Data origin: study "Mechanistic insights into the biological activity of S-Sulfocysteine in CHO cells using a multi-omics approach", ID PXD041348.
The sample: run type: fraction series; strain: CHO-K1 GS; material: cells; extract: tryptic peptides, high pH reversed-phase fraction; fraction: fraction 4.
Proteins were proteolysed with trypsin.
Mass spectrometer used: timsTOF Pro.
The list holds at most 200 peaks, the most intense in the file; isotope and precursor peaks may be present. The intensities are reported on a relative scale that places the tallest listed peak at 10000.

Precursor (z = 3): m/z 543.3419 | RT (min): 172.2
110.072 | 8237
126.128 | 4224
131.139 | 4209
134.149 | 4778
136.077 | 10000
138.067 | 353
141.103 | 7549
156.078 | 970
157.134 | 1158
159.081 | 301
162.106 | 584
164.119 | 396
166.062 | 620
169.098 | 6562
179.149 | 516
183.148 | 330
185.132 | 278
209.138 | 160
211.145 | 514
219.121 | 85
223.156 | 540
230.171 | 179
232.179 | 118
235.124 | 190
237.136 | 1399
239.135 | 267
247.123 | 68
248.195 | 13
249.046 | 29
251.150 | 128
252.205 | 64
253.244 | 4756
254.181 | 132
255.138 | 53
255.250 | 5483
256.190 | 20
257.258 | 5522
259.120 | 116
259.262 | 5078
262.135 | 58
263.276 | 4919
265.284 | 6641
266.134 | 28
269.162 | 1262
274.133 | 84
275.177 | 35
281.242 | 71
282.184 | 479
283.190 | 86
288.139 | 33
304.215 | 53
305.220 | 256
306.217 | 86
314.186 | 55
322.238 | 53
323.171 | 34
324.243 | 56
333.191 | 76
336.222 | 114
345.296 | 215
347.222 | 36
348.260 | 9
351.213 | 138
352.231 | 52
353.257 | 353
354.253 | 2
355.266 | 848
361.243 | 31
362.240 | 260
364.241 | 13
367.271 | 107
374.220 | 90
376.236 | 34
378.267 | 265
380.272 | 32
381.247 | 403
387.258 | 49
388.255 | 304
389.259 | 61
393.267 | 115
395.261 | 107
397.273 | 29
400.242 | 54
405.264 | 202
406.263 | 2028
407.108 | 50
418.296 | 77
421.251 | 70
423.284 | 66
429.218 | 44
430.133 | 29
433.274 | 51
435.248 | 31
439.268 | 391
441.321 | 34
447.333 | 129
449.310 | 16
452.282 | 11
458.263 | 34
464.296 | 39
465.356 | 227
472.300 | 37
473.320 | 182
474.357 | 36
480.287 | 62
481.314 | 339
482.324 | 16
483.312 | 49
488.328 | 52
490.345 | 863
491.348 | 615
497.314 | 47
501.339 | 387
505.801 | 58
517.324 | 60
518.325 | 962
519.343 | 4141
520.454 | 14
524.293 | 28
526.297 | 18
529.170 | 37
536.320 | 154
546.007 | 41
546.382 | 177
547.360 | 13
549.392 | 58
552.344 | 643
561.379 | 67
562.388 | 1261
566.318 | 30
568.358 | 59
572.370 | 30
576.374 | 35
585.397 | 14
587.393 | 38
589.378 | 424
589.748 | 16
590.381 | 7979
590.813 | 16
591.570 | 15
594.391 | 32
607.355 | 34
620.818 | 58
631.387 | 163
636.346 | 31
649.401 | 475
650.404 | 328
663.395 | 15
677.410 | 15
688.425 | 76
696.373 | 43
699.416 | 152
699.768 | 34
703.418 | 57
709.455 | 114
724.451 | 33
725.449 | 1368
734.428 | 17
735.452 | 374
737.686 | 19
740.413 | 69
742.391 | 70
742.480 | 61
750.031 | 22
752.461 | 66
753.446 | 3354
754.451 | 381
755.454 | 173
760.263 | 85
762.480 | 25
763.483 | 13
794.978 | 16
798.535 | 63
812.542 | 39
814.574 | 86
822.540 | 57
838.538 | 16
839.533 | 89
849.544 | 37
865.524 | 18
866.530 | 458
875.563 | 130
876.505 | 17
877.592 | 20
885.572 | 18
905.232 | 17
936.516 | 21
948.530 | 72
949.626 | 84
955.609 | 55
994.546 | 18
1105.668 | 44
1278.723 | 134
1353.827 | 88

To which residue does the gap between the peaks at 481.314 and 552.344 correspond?
The match is alanine (A): gap 71.030, residue mass 71.037.

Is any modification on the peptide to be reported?
Yes. Present: a TMTpro tag on the N-terminus.

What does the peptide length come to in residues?
A total of 12 residues.

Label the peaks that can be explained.
mz,ion
269.162,y2 +HI
481.314,y4 +IV
552.344,y5 +A
649.401,y6 +P
762.480,y7 +L
875.563,y8 +L
406.263,b1 +(tmtpro)-T
519.343,b2 +L
590.381,b3 +A
753.446,b4 +Y
866.530,b5 +L
251.150,y2-H2O
501.339,b2-H2O
572.370,b3-H2O
378.267,a1
562.388,a3
725.449,a4
838.538,a5
381.247,int PAIV
110.072,imm H
136.077,imm Y
126.128,tag reporter
131.139,tag reporter
134.149,tag reporter
650.404,y6 isotope
754.451,b4 isotope
755.454,b4 2nd isotope
763.483,y7 isotope

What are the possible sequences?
{"(tmtpro)-TLAYLLPAIVHI": "99%"}

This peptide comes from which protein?
RNA helicase (Ddx17, G3IJD1), residues 143 to 154.

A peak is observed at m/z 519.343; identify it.
m/z: 519.343 | Ion: b2 | Description: the first 2 residues (TL), charge 1+

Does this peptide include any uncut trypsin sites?
None present.